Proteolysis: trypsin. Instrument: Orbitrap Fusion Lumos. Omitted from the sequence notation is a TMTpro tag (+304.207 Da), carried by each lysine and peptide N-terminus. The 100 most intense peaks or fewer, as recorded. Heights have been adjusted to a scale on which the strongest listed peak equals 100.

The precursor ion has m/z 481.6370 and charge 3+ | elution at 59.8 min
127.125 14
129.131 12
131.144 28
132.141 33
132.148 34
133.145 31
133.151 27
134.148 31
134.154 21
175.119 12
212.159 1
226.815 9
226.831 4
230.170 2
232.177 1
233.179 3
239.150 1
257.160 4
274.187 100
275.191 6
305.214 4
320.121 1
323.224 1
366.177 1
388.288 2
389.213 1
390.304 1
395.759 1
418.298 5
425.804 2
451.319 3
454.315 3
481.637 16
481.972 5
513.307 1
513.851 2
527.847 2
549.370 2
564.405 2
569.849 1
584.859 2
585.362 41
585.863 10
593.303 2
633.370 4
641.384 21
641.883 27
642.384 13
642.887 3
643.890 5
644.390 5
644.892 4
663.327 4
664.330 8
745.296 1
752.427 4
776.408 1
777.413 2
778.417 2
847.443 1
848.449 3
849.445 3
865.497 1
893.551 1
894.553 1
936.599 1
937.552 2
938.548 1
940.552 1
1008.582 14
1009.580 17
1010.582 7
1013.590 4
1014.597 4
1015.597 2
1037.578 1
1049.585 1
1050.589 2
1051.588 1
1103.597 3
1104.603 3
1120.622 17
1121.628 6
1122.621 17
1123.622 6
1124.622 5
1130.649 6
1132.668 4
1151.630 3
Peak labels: 274.187 y2, 585.362 b5++, 132.148 reporter ion, 132.141 reporter ion, 133.145 reporter ion, 134.148 reporter ion, 131.144 reporter ion, 133.151 reporter ion, 134.154 reporter ion, 1009.580 y6-NH3 iso1, 481.637 prec+++, 1008.582 y6-NH3, 127.125 reporter ion, 175.119 y1, 129.131 reporter ion, 585.863 b5++ iso1, 1010.582 y6-NH3 iso2, 275.191 y2 iso1, 481.972 prec+++ iso1, 418.298 b1, 257.160 y2-NH3, 305.214 whole tag, 752.427 int. KGFD, 454.315 b3++, 425.804 b2++, 527.847 b4++, 593.303 y5, 390.304 a1, 389.213 y3, 513.307 y6++, 320.121 int. GFD
What it could be: {"LKGFDVR": "very high"}
Intensity explained: 67% | Bond coverage: 6 of 6 | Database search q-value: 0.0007 | Neutral mass: 1441.889 Da | Order not fixed by the main ion series: none